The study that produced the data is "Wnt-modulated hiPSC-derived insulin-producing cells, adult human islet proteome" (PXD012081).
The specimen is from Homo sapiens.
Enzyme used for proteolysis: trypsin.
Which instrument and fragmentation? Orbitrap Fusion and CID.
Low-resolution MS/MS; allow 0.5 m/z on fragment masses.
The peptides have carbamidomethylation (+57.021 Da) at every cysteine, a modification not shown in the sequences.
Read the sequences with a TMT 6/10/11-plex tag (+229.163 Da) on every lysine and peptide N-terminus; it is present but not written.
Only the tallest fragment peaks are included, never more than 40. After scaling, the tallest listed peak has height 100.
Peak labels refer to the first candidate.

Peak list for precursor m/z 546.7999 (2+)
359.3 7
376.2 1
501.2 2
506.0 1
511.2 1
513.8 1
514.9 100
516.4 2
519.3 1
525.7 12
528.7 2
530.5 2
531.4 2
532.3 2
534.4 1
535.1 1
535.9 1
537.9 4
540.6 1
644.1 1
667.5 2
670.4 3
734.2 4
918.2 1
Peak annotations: 359.3 -> y3+; 537.9 -> prec-H2O++; 734.2 -> b4+
Leading candidate: M[Oxidation]IEDAIR (prob. 50%); or DEIM[Oxidation]ALR (prob. 40%)
The evidence is split between these peptides.
Measured neutral mass: 1091.585 Da